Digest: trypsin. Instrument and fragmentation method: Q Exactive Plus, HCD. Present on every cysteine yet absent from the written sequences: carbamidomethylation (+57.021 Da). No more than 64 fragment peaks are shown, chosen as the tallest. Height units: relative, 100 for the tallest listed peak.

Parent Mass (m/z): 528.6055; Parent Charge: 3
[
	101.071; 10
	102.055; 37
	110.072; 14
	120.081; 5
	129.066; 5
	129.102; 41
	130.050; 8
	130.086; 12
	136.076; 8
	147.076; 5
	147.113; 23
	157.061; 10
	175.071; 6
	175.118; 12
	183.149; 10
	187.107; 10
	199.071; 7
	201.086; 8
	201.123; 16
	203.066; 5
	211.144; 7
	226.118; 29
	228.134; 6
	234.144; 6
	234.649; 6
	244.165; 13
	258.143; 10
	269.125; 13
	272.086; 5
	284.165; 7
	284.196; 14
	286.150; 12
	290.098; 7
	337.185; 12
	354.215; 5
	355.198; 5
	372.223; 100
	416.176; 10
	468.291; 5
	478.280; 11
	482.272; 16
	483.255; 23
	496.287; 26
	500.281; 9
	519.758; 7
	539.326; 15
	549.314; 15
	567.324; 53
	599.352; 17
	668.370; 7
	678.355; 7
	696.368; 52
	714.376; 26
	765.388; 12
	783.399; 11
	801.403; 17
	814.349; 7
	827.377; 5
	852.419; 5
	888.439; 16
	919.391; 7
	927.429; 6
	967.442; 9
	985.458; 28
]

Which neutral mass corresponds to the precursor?
Mass (neutral) 1582.795 Da, computed as (m/z − 1.00728) × 3.

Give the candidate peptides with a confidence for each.
ERPLAESSDVQPQK (near certain)

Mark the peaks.
101.071 imm Q | 102.055 a1 | 129.102 y1-18 | 130.086 y1-17 | 147.076 int SS-28 | 147.113 y1 | 157.061 int SS-18 | 175.071 int SS | 183.149 int PL-28 | 201.086 int AE | 203.066 int SD | 211.144 int PL | 226.118 int QP | 228.134 int VQ | 258.143 y2-17 | 269.125 b2-17 | 272.086 int SSD-18 | 284.165 b5^2+ | 286.150 b2 | 290.098 int SSD | 354.215 y3-18 | 355.198 y3-17 | 372.223 y3 | 468.291 a4 | 478.280 b4-18 | 482.272 y4-18 | 483.255 y4-17 | 496.287 b4 | 500.281 y4 | 539.326 a5 | 549.314 b5-18 | 567.324 b5 | 599.352 y5 | 668.370 a6 | 678.355 b6-18 | 696.368 b6 | 714.376 y6 | 765.388 b7-18 | 783.399 b7 | 801.403 y7 | 852.419 b8-18 | 888.439 y8 | 967.442 b9-18 | 985.458 b9

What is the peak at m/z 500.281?
m/z 500.281 is y4: the last 4 residues (QPQK), charge 1+.